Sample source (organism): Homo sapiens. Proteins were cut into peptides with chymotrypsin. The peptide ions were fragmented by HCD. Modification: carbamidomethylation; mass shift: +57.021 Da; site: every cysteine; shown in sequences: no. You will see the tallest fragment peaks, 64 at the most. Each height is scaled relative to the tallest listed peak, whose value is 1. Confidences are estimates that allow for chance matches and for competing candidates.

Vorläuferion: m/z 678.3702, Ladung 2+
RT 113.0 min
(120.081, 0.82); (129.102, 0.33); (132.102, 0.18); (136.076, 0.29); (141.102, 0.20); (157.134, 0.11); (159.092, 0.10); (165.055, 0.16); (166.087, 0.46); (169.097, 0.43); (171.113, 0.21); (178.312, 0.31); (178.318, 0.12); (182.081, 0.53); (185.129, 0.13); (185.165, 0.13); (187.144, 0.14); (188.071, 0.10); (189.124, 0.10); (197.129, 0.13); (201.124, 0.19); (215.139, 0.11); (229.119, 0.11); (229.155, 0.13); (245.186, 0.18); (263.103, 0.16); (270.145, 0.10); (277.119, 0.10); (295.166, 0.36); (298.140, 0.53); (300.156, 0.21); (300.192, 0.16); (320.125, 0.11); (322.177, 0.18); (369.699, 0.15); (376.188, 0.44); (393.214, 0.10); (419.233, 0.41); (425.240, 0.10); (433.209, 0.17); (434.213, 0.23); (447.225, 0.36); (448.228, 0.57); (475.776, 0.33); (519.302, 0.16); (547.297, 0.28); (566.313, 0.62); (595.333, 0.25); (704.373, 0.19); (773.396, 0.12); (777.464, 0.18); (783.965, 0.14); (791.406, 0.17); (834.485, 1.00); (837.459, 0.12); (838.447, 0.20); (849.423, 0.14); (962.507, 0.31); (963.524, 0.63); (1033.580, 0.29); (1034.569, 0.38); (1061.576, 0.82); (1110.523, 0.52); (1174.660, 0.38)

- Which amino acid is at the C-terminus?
  Tyrosine (Y).

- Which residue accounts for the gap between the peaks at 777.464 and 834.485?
  For a gap of 57.021, the match is glycine (G), with residue mass 57.021.

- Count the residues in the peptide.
  Residue count: 13.

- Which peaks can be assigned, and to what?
  y8: 834.485
b11: 1061.576
y9: 963.524
y11(2+): 566.313
y1: 182.081
internal PAE: 298.140
b4-17: 376.188
y10: 1034.569
b12: 1174.660
y2: 295.166
b10: 962.507
immonium Y: 136.076
a11: 1033.580
b3: 322.177
y7: 777.464
b9: 849.423
a2: 197.129
b4: 393.214

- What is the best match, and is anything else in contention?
  (-17.03)-QIPAEGGGRIVLY - 0.99

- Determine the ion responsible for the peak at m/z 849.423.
  Ion b9 is the peak at m/z 849.423: the first 9 residues (QIPAEGGGR), charge 1+.

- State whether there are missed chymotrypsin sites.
  Count: 1. Location: after L12.

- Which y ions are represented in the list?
  y1, y2, y7, y8, y9, y10 and y11.

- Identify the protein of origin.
  Membrane-bound transcription factor site-1 protease (MBTPS1, Q14703), residues 832 to 844.